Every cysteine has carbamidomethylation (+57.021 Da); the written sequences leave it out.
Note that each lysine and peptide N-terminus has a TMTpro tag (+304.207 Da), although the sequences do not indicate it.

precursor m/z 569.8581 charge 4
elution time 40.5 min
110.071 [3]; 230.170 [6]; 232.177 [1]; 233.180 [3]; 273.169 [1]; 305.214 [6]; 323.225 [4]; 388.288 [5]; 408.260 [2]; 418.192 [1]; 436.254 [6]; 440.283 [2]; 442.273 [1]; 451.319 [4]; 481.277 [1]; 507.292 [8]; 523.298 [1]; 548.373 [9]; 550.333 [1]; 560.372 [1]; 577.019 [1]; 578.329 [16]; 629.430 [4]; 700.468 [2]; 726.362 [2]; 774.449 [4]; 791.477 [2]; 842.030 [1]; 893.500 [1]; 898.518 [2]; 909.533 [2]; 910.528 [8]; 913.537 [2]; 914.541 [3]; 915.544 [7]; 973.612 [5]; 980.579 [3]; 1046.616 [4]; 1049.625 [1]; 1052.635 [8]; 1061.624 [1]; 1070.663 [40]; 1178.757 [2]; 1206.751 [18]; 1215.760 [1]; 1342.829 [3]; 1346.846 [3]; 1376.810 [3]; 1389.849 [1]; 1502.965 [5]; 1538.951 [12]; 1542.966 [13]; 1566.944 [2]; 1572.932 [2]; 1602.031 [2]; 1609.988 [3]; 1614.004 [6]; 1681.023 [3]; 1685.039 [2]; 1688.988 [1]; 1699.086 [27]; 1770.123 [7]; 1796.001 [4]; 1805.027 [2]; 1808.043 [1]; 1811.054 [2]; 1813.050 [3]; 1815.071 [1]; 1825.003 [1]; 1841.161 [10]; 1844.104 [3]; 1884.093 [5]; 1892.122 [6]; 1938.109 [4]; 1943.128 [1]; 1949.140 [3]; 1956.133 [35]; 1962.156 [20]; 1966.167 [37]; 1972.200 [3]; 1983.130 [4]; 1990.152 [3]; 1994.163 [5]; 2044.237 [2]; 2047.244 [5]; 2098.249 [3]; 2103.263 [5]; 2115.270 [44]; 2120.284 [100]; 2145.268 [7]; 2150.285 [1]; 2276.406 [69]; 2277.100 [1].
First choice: MAAPVKPPATRPK
Match probability: 99%
Also possible: nothing close
Elemental formula: C85[13C]21H181N21[15N]6O24S | Theoretical neutral mass: 2275.4020 Da | Error: +0.6 ppm | Share of listed intensity explained: 36% | Bond coverage: 10 of 12 | Measured neutral mass: 2275.403 Da
What each peak is:
ion	m/z
y1	451.319
y2	548.373
y6	973.612
y7	1070.663
y8	1502.965
y9	1602.031
y10	1699.086
y11	1770.123
y12	1841.161
b1	436.254
b2	507.292
b3	578.329
b5	774.449
b6	1206.751
b10	1572.932
b11+++	577.019
a1	408.260
a3	550.333
a6	1178.757
prec	2276.406
internal PPATR	523.298
internal PVK	629.430
internal APVK	700.468
cleaved tag	305.214

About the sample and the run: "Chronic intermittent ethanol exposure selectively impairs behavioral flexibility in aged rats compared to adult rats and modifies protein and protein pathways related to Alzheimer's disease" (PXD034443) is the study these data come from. Organism(s): Rattus norvegicus. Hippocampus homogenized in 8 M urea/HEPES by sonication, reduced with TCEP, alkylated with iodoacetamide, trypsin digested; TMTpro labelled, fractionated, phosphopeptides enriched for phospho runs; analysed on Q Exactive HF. Sample details: material: hippocampus; time: young adult (8 weeks old at start); tmt mix: ethanol gavage and water gavage rats; fraction: 24. Digestion: trypsin. Spectrometer: Q Exactive HF.